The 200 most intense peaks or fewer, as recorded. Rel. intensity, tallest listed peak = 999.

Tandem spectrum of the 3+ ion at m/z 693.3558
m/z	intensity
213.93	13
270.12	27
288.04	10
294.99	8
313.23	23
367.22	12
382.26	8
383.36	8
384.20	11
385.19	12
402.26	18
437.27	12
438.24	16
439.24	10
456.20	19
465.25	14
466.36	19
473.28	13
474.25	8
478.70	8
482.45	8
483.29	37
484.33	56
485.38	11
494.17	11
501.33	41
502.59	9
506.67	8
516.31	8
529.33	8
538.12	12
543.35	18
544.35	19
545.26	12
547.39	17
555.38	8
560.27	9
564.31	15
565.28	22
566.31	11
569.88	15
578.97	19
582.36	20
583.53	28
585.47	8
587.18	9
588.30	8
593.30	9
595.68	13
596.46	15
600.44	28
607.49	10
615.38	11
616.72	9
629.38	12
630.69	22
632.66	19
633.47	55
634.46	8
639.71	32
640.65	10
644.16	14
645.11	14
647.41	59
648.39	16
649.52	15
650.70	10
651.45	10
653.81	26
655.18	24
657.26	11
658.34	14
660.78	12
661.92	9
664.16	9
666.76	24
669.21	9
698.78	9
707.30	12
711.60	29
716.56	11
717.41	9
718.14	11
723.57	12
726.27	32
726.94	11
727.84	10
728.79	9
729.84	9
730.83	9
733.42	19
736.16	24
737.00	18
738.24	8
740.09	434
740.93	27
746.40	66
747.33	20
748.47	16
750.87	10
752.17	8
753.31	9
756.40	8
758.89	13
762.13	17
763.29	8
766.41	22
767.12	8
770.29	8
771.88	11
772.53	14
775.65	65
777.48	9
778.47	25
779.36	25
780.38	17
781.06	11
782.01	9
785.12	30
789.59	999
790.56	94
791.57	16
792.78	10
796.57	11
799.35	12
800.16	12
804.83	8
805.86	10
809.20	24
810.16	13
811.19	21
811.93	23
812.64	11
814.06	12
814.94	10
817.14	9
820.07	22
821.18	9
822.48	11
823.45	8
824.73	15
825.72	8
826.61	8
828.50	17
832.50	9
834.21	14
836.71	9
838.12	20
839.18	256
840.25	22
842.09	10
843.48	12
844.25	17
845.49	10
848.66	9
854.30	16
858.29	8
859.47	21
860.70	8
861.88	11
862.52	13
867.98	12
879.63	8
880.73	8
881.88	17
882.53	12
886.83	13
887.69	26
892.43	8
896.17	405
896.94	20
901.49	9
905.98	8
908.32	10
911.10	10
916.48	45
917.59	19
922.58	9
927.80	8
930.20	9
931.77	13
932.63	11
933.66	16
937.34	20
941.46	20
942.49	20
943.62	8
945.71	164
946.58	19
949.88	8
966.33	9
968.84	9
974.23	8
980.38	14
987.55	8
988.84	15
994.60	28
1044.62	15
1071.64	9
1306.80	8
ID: TSVNVVGDS[+27.9949]FGAGIVYHLSK
Certainty: 90%
Molecular formula: C93H144N24O30 | Explained intensity: 50% | Neutral mass: 2077.046 Da | Order not shown by the fragments: T1-S2, D8-A12, G13-I14, Y16-K20
Identified fragments:
b3-H2O	270.12
b5-H2O	483.29
b5	501.33
b6	600.44
y5	647.41
y5 iso1	648.39
y13²⁺	711.60
y14²⁺	740.09
y6	746.40
y6 iso1	747.33
y15²⁺	789.59
y16²⁺	839.18
y17²⁺	896.17
y8	916.48
y8 iso1	917.59
y18²⁺	945.71

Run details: Species listed for the study: Mus musculus and Rattus norvegicus. Recorded for this sample: material: brain membrane fraction; treatment: affinity purification with anti-NRX3; method: Orbitrap Elite, CID top10. Protease used: trypsin. Low-resolution MS/MS; allow 0.5 m/z on fragment masses.